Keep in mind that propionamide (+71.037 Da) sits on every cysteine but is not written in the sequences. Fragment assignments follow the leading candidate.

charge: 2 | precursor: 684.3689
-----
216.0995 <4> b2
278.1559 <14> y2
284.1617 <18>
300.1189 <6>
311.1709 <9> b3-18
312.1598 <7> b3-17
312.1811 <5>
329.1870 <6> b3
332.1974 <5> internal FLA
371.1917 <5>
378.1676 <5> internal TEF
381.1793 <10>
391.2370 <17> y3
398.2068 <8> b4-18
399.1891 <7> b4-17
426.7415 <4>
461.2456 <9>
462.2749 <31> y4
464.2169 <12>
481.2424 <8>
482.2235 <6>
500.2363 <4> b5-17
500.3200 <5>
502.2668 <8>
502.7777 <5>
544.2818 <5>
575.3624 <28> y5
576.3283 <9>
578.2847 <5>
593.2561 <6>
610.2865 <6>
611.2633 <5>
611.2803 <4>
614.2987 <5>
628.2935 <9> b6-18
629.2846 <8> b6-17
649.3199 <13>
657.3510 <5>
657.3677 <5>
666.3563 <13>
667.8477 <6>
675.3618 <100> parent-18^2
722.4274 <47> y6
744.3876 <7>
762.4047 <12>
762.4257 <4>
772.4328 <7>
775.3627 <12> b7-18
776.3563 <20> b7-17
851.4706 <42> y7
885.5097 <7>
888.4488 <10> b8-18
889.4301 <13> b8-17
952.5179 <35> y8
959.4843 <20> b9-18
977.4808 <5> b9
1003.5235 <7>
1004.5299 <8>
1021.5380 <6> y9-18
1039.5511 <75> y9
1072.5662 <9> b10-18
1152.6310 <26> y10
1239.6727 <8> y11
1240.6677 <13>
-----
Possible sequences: {"QSISTEFLALMK": 0.99}
Modifications: none
Error: +4.8 ppm
Cleavages seen: 10 of 11
From protein: Cytoplasmic dynein 1 heavy chain 1 (DYNC1H1, Q14204)
Organism: Homo sapiens
Measured neutral mass: 1366.723 Da
Cleavage: one end was not made by the enzyme

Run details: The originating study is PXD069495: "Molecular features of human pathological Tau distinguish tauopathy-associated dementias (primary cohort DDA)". This one is from Homo sapiens. Sample conditions: material: cerebral cortex; clinical group: chronic traumatic encephalopathy; extract: sarkosyl-insoluble fraction. The digesting enzyme was trypsin. The spectra were recorded on timsTOF Pro.